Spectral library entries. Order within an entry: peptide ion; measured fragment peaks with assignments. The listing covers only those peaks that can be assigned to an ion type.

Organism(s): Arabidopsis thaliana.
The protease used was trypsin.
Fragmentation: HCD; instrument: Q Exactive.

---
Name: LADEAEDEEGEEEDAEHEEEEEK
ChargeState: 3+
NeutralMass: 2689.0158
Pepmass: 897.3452
peakList:
  185.128: 54  # b2
  187.071: 27  # internal-AD
  201.086: 21  # internal-EA
  217.081: 36  # internal-DE-CO
  241.080: 7  # internal-EE-H2O
  245.075: 100  # internal-DE
  258.143: 13  # y2-H2O
  259.091: 11  # internal-EE
  276.154: 29  # y2
  298.102: 10  # internal-ADE-H2O
  300.154: 58  # b3
  316.112: 77  # internal-ADE
  387.148: 26  # internal-ADEA
  401.202: 7  # a4
  405.196: 9  # y3
  429.197: 28  # b4
  445.153: 23  # internal-DEAE
  472.238: 8  # a5
  500.236: 10  # b5
  534.240: 10  # y4
  663.284: 29  # y5
  751.794: 10  # y12++
  792.320: 22  # y6
  836.314: 7  # y14-NH3++
  844.820: 39  # y14++
  900.340: 11  # y15-H2O++
  909.344: 30  # y15++
  929.385: 40  # y7
  964.865: 27  # y16-H2O++
  965.355: 9  # y16-NH3++
  973.863: 35  # y16++
  1031.379: 85  # y17++
  1058.422: 20  # y8
  1086.891: 28  # y18-H2O++
  1087.395: 43  # y18-NH3++
  1095.901: 57  # y18++
  1122.421: 24  # y19-H2O++
  1129.462: 28  # y9
  1131.411: 61  # y19++
  1187.444: 11  # y20-NH3++
  1244.477: 29  # y10
  1244.946: 22  # y21-NH3++
  1253.455: 47  # y21++
  1288.971: 12  # y22++
  1289.468: 34  # y22++ isotope
  1373.536: 12  # y11
  1502.588: 13  # y12
  1688.638: 30  # y14
Estimated probability: 0.99